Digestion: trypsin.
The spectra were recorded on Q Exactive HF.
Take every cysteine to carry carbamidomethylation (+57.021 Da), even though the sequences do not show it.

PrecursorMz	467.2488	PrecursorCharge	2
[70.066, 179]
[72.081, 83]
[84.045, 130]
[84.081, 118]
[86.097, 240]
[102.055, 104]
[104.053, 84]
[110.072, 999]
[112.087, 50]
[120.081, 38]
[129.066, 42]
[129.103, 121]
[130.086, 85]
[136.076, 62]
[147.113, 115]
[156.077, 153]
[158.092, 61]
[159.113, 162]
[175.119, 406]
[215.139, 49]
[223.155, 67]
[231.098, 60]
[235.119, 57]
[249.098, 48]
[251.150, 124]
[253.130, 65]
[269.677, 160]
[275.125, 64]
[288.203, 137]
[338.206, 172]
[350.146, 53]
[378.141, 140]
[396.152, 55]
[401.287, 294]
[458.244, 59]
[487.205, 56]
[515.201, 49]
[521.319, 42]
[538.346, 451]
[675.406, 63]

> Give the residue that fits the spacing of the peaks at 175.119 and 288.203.
Observed difference: 113.084. Matching residue: leucine or isoleucine (L/I). Residue mass: 113.084.

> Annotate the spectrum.
  84.05 immonium E-H2O
  86.10 immonium L/I
  102.06 a1+
  110.07 immonium H
  112.09 immonium R-NH3
  158.09 y1-NH3+
  175.12 y1+
  223.16 internal HL-CO
  231.10 a2+
  251.15 internal HL
  269.68 y4++
  275.13 internal HH
  288.20 y2+
  338.21 y5++
  378.14 b3-H2O+
  396.15 b3+
  401.29 y3+
  458.24 parent-H2O++
  515.20 b4-H2O+
  521.32 y4-NH3+
  538.35 y4+
  675.41 y5+

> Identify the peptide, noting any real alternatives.
EEHHLLR
Posterior probability: 99%
Competing matches: -

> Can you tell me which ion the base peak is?
Peak at m/z 110.072, assigned immonium H: the immonium ion of histidine.

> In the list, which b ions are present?
b3.